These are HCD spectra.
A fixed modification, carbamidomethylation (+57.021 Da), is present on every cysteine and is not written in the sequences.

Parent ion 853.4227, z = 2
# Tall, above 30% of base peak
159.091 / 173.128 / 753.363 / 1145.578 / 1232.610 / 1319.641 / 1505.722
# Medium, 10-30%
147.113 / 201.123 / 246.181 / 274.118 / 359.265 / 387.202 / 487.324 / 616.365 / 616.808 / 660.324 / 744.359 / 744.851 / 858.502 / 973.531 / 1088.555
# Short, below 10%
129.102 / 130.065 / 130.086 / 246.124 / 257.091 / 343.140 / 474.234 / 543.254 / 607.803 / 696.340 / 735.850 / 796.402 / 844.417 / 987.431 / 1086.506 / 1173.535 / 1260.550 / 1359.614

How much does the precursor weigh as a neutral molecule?
Multiplying (m/z − 1.00728) by 2 gives a neutral mass of 1704.831 Da.

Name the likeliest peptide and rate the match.
TVWSSGDDKEQLVKN
Reliability: 99%

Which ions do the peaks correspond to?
[(753.363, "y13++"), (159.091, "Imm-W"), (1319.641, "y12+"), (173.128, "a2+"), (1232.610, "y11+"), (1145.578, "y10+"), (1505.722, "y13+"), (201.123, "b2+"), (744.851, "y13-NH3++"), (616.808, "y11++"), (660.324, "y12++"), (387.202, "b3+"), (973.531, "y8+"), (274.118, "int. WS"), (744.359, "y13-H2O++"), (858.502, "y7+"), (1088.555, "y9+"), (474.234, "b4+"), (607.803, "y11-H2O++"), (844.417, "p-H2O++"), (543.254, "b5-H2O+"), (246.124, "int. WS-CO")]

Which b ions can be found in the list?
b2, b3 and b4.

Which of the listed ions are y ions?
y7, y8, y9, y10, y11, y12 and y13.

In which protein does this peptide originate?
Kunitz-type protease inhibitor 2 (SPINT2, O43291), residues 234 to 248.

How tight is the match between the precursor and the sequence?
The mass error is -0.6 ppm, as the calculated m/z is 853.4232.